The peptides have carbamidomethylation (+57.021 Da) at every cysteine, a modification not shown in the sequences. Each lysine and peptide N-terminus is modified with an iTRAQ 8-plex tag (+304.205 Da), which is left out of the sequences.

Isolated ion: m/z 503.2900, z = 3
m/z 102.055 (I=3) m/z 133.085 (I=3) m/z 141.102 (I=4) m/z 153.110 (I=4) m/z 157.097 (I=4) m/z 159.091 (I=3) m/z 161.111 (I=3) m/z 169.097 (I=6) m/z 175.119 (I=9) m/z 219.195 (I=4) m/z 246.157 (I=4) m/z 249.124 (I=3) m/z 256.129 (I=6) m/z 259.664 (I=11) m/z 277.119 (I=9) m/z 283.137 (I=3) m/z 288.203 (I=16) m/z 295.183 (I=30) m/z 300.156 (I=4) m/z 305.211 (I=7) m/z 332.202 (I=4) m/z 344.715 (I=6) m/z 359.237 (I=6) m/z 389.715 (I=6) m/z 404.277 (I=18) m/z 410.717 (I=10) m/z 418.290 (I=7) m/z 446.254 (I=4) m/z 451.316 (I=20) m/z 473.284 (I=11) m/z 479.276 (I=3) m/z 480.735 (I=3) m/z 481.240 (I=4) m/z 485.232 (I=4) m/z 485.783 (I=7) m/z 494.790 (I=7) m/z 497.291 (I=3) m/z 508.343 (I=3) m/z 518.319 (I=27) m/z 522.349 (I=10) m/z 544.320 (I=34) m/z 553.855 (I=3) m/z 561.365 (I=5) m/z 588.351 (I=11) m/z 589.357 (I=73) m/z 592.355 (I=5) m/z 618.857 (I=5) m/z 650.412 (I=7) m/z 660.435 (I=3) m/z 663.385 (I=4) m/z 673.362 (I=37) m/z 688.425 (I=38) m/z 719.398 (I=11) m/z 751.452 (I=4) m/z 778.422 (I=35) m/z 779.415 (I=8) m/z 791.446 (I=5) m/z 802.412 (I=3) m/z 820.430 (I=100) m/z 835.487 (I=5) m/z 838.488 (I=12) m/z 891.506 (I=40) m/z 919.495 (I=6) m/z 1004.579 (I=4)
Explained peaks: 102.055 = imm(E), 175.119 = y1, 246.157 = y2, 249.124 = internal FE-CO, 277.119 = internal FE, 305.211 = tag ion, 359.237 = y3, 404.277 = b1, 410.717 = y7++, 473.284 = y4, 497.291 = precursor-H2O+++, 518.319 = b2, 544.320 = y5, 561.365 = a3, 589.357 = b3, 660.435 = a4, 673.362 = y6, 688.425 = b4, 802.412 = y7-H2O, 820.430 = y7, 835.487 = b5, 919.495 = y8
Leading candidate: VNAVFEANLAR (0.99)
Molecular formula: C60[13C]7H110N19[15N]O19 | Intensity explained: 54% | Protein match: Arf-GAP domain-containing protein (PHATRDRAFT_21791, B7G4D3) | Species: Phaeodactylum tricornutum | Precursor neutral mass: 1506.848 Da | Residues whose order the peaks leave open: none

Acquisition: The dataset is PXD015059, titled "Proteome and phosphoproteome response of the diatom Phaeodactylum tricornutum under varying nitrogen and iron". Sample from Phaeodactylum tricornutum. The diatom Phaeodactylum tricornutum was grown under varying iron levels over a diel cycle, or under short-term nitrogen changes with different nitrogen sources. The proteome and phosphoproteome were profiled with iTRAQ labelling to find phosphorylation changes tied to nutrient status. Sample details: material: cells. The digest was prepared with trypsin. MS instrument: LTQ Orbitrap Velos.